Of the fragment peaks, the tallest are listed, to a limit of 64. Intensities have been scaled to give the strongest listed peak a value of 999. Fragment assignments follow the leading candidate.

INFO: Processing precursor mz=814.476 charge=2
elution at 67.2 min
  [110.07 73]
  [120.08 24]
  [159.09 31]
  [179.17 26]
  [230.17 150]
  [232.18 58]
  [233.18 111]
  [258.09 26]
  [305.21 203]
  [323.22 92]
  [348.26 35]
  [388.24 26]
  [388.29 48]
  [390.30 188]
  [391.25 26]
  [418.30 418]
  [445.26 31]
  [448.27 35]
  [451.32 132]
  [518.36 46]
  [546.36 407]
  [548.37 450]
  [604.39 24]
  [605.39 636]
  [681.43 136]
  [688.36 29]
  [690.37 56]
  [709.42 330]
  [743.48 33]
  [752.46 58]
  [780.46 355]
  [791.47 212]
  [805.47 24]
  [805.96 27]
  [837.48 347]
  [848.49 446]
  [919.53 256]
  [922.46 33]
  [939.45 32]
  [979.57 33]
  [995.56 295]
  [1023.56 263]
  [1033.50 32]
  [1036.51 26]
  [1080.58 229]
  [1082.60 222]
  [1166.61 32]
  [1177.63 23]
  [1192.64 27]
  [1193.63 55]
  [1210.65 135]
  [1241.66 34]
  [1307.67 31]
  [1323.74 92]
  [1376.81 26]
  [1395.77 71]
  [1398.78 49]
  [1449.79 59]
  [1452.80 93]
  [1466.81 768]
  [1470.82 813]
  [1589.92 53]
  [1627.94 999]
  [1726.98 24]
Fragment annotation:
451.32 y1
548.37 y2
605.39 y3
791.47 y4
848.49 y5
919.53 y6
1082.60 y7
1210.65 y8
418.30 b1
546.36 b2
709.42 b3
780.46 b4
837.48 b5
1023.56 b6
1080.58 b7
1177.63 b8
1193.63 y8-NH3
390.30 a1
518.36 a2
681.43 a3
752.46 a4
995.56 a6
805.47 prec-H2O^2
805.96 prec-NH3^2
1627.94 prec
159.09 imm(W)
305.21 tag ion
Candidate peptides:
1. [TMTpro]-LQYAGWGPK[TMTpro] 99%
Calculated mass: 1626.9379 Da; Share of listed intensity explained: 68%; Cleavages seen: 8 of 8; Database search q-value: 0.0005; Precursor neutral mass: 1626.937 Da; Residues the ladder does not order: none

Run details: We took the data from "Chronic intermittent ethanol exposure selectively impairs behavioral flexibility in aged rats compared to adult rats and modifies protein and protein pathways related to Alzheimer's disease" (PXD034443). The sample material stems from Rattus norvegicus. Conditions of this sample: material: hippocampus; time: aged (70 weeks old at start); tmt mix: ethanol gavage and water gavage rats; fraction: 19. The digesting enzyme was trypsin. Spectra were acquired on Q Exactive HF.